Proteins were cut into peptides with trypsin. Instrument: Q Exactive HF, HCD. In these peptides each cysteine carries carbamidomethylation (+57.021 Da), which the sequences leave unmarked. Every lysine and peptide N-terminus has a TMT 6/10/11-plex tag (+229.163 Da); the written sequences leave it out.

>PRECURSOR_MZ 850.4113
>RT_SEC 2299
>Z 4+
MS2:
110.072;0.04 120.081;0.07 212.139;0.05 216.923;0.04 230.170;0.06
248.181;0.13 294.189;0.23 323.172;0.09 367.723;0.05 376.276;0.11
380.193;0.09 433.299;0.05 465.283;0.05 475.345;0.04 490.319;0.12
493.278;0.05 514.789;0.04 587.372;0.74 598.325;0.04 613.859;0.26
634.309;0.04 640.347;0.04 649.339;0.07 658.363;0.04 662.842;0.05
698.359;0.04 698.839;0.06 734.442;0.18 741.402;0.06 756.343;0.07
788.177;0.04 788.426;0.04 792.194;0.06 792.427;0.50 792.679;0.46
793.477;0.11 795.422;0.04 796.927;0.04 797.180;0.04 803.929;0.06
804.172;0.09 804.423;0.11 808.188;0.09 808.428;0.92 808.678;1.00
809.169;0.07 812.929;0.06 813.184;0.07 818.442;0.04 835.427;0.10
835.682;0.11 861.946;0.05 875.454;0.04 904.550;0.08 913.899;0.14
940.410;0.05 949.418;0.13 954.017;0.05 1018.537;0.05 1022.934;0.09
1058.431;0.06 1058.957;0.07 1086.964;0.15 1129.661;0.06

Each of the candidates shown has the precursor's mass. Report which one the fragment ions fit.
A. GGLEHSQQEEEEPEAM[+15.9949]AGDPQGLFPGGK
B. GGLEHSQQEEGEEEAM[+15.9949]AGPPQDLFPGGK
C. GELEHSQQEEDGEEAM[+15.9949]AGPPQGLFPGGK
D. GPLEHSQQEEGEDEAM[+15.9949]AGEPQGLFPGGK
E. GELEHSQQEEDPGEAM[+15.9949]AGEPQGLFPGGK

Which one? C, GELEHSQQEEDGEEAM[+15.9949]AGPPQGLFPGGK. Matched b and y ions stand at 9 for A, 7 for B, 19 for C, 10 for D and 14 for E.

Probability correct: 0.99
Peak annotations:
376.276 → y1
433.299 → y2
490.319 → y3
587.372 → y4
294.189 → y4(2+)
734.442 → y5
367.723 → y5(2+)
904.550 → y7
1129.661 → y9
613.859 → y10(2+)
658.363 → b4
795.422 → b5
634.309 → b9(2+)
698.839 → b10(2+)
756.343 → b11(2+)
913.899 → b14(2+)
949.418 → b15(2+)
1022.934 → b16(2+)
1086.964 → b18(2+)
640.347 → b4-H2O
940.410 → b15-H2O(2+)
323.172 → internal PPQ
380.193 → internal LEH
493.278 → internal PPQGL
110.072 → imm H
120.081 → imm F
230.170 → cleaved tag